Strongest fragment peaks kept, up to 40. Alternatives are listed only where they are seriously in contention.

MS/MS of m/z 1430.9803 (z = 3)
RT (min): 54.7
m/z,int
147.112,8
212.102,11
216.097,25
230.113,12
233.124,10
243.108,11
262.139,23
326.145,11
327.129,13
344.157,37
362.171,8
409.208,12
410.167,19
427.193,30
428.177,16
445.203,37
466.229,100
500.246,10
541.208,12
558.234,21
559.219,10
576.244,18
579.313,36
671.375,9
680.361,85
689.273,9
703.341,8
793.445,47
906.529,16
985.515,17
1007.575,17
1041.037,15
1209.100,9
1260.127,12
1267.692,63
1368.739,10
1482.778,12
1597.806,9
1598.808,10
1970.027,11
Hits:
1) TNQTMMQDDFTNAQM[Oxidation]TGFDQPFKDNTPYTIITIGFDK, probability 0.50
2) TNQTMMQDDFTNAQM[Oxidation]TGFDQPFKDNTPYTIITLGFDK, probability 0.50
Precursor neutral mass: 4289.919 Da
Peak labels, assuming the first:
- y(1), 147.112
- QT-H2O internal, 212.102
- b(2), 216.097
- QT internal, 230.113
- NQ internal, 243.108
- y(2), 262.139
- b(3)-H2O, 326.145
- b(3)-NH3, 327.129
- b(3), 344.157
- TPY internal, 362.171
- y(3), 409.208
- b(4)-H2O, 427.193
- b(4)-NH3, 428.177
- b(4), 445.203
- y(4), 466.229
- b(5)-H2O, 558.234
- b(5)-NH3, 559.219
- b(5), 576.244
- y(5), 579.313
- y(6), 680.361
- b(6)-H2O, 689.273
- PFKDNT internal, 703.341
- y(7), 793.445
- y(8), 906.529
- y(17)^2, 985.515
- y(9), 1007.575
- y(18)-NH3^2, 1041.037
- y(21)^2, 1209.100
- y(11), 1267.692
- y(12), 1368.739
- y(13), 1482.778
- y(14), 1597.806
- y(14) M+1, 1598.808
- y(17), 1970.027

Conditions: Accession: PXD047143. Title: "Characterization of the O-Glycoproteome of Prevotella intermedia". Biological source: Prevotella intermedia ATCC 25611 = DSM 20706. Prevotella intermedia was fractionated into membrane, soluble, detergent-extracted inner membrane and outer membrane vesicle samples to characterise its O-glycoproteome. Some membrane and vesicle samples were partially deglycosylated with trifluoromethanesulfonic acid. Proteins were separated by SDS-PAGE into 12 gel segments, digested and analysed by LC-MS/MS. The sample: strain: ATCC 25611. The sample was digested using trypsin. Mass spectrometer used: Orbitrap Fusion Lumos.